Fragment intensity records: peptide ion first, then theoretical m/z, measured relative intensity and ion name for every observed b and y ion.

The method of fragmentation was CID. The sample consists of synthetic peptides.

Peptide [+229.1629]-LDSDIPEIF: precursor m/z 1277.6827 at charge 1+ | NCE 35
> 458.281|0.120 b2
> 505.266|0.010 y4
> 545.313|0.030 b3
> 660.340|1.000 b4
> 773.424|0.970 b5
> 870.477|0.040 b6
> 999.520|0.320 b7
> 1112.604|0.730 b8

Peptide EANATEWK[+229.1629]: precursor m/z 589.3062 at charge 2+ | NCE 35
> 315.130|0.040 b3
> 376.276|0.600 y1
> 386.167|0.080 b4
> 396.726|0.020 y4^2+
> 432.245|0.030 y5^2+
> 487.215|0.100 b5
> 489.266|0.150 y6^2+
> 524.785|0.130 y7^2+
> 562.355|1.000 y2
> 616.257|0.140 b6
> 691.398|0.450 y3
> 792.445|0.350 y4
> 802.337|0.110 b7
> 863.482|0.070 y5
> 977.525|0.020 y6

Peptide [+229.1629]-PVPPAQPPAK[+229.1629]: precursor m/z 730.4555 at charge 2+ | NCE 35
> 327.223|0.010 b1
> 376.276|0.080 y1
> 426.291|0.650 b2
> 447.313|0.020 y2
> 469.287|0.020 y7^2+
> 517.813|0.440 y8^2+
> 523.344|0.020 b3
> 544.366|0.050 y3
> 641.418|0.700 y4
> 691.434|0.080 b5
> 769.477|0.030 y5
> 819.493|0.340 b6
> 840.514|0.060 y6
> 916.545|0.010 b7
> 937.567|0.070 y7
> 1034.620|1.000 y8
> 1084.635|0.030 b9
> 1133.688|0.020 y9